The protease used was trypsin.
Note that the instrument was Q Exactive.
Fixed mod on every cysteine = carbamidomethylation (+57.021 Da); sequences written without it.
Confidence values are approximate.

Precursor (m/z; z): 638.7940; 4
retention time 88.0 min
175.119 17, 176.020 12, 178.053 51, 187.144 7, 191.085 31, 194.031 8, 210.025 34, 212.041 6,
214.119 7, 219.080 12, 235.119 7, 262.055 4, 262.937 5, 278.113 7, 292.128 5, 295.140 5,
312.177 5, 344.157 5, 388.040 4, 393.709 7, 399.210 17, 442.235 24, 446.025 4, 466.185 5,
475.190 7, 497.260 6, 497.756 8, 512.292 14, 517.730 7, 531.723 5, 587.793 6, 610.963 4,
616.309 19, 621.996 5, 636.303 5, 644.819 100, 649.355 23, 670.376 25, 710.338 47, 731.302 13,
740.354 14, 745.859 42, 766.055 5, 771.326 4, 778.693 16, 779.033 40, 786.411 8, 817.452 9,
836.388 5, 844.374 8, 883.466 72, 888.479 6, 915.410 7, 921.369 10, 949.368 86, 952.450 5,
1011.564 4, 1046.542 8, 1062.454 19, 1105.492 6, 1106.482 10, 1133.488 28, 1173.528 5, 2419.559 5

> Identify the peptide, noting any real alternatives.
SMDGARDSEIAMGGYQPHHLSHR
Match confidence: 99%
Lower-ranked matches: none found

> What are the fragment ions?
y1+ = 175.119; a2+ = 191.085; b2+ = 219.080; int. PH = 235.119; int. GGY = 278.113; int. YQ = 292.128; y2+ = 312.177; y6++ = 393.709; y3+ = 399.210; y7++ = 442.235; b9-H2O++ = 466.185; b9++ = 475.190; y8-H2O++ = 497.260; y8-NH3++ = 497.756; y4+ = 512.292; b10++ = 531.723; y9++ = 587.793; y10++ = 616.309; y11-NH3++ = 636.303; y11++ = 644.819; y5+ = 649.355; y12++ = 710.338; y20+++ = 740.354; y13++ = 745.859; b15++ = 771.326; y21+++ = 778.693; y21+++ isotope = 779.033; y6+ = 786.411; y7+ = 883.466; a9+ = 921.369; b9+ = 949.368; b10+ = 1062.454; a11+ = 1105.492; b11+ = 1133.488

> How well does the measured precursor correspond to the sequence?
We calculate m/z 638.7934, so the error is +0.9 ppm.

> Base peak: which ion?
The peak at m/z 644.819 belongs to y11++, i.e. the last 11 residues (GGYQPHHLSHR), charge 2+.

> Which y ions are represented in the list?
y1, y2, y3, y4, y5, y6, y7, y9, y10, y11, y12, y13, y20 and y21.

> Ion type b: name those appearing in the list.
b2, b9, b10, b11 and b15.